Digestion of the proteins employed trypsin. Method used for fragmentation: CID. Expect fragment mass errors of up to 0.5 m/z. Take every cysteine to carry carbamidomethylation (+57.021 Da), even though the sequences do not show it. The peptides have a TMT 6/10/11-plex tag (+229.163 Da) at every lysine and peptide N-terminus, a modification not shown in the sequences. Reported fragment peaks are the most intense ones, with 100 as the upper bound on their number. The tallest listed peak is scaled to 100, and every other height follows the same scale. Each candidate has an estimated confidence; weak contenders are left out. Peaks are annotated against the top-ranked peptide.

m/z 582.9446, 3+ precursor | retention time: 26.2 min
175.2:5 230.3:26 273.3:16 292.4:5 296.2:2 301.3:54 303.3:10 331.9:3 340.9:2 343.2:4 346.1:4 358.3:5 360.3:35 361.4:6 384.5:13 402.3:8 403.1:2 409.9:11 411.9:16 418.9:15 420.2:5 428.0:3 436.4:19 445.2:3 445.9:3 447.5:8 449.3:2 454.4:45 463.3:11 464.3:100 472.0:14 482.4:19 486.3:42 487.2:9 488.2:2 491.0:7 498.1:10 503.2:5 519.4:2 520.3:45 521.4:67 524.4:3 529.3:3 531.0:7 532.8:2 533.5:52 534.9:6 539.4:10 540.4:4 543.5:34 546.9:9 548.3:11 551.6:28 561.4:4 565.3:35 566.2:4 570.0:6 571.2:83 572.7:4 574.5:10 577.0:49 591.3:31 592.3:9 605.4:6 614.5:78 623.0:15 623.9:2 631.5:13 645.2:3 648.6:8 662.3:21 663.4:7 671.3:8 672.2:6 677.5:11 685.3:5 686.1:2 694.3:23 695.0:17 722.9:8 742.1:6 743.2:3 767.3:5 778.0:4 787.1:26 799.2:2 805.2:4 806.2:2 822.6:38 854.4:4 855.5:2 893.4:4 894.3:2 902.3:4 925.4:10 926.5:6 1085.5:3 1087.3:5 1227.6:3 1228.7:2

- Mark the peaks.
  y1 +R (175.2); y2 +Q (303.3); y3 +G (360.3); y4 +C (520.3); y5 +A (591.3); y5^2+ (296.2); y6 +A (662.3); y7^2+ +C (411.9); y8 +A (893.4); y9^2+ +S (491.0); y12^2+ +PPS (631.5); b1 +Q (358.3); b2 +Q (486.3); b5^2+ +PPS (384.5); b6 +S (854.4); b7^2+ +A (463.3); b8 +C (1085.5); b8^2+ (543.5); b10 +AA (1227.6); b10^2+ (614.5); b11^2+ +C (694.3); b12^2+ +G (722.9); b13^2+ +Q (787.1); y3-NH3 (343.2); y4-NH3 (503.2); b3-H2O (565.3); b7-H2O^2+ (454.4); parent-H2O^3+ (577.0); y3 13C (361.4); b2 13C (487.2); b3-H2O 13C (566.2); y5 13C (592.3); b6 13C (855.5); y8 13C (894.3); b10 13C (1228.7)

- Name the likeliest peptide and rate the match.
  * QQPPSSACAACGQR, very high

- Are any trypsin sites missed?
  No, none.

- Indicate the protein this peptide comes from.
  MICAL-like protein 1 (Micall1, Q8BGT6), residues 158 to 171.